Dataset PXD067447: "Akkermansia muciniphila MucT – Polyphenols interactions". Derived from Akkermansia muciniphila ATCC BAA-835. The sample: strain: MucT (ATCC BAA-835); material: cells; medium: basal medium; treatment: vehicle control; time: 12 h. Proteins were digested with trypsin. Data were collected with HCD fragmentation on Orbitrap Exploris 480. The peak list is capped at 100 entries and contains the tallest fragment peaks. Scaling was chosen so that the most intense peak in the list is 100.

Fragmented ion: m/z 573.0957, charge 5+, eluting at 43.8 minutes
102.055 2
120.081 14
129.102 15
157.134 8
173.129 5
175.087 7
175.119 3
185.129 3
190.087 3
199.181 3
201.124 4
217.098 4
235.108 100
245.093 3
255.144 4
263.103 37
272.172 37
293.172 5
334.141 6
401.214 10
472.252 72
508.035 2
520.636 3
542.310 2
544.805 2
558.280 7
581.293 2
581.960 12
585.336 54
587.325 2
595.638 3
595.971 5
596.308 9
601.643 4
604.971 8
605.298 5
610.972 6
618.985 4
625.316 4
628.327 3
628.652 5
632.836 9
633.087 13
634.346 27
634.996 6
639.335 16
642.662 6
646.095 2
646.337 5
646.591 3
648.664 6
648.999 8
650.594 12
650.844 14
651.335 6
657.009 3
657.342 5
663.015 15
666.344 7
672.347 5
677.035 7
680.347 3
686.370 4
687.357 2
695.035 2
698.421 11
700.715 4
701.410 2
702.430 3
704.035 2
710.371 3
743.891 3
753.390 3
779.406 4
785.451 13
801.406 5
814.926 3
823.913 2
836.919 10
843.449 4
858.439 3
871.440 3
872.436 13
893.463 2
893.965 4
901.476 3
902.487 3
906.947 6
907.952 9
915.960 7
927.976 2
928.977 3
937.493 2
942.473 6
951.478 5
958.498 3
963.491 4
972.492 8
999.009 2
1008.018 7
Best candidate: DFAPEEERDSVRLFKDAASLLAEPR, probable
Formula: C125H197N35O42 | Precursor mass error: +2.3 ppm | Matched intensity: 49% | Cleavages seen: 9 of 24 | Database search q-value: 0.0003 | Protein: Oxidoreductase domain protein (Amuc_2166, B2UPU5) | Position in protein: 50-74 | Protein's organism: Akkermansia muciniphila | Precursor neutral mass: 2860.442 Da | Order taken from the database: D1-F2, P4-A18
Assignments: 102.055 = imm(E); 120.081 = imm(F); 157.134 = int LA-CO; 173.129 = int SL-CO; 175.119 = y(1); 185.129 = int LA; 201.124 = int SL; 235.108 = a(2); 245.093 = b(2)-H2O; 255.144 = y(2)-NH3; 263.103 = b(2); 272.172 = y(2); 293.172 = y(5) 2+; 334.141 = b(3); 401.214 = y(3); 472.252 = y(4); 585.336 = y(5); 650.844 = y(12)-NH3 2+; 698.421 = y(6); 785.451 = y(7); 843.449 = y(22) 3+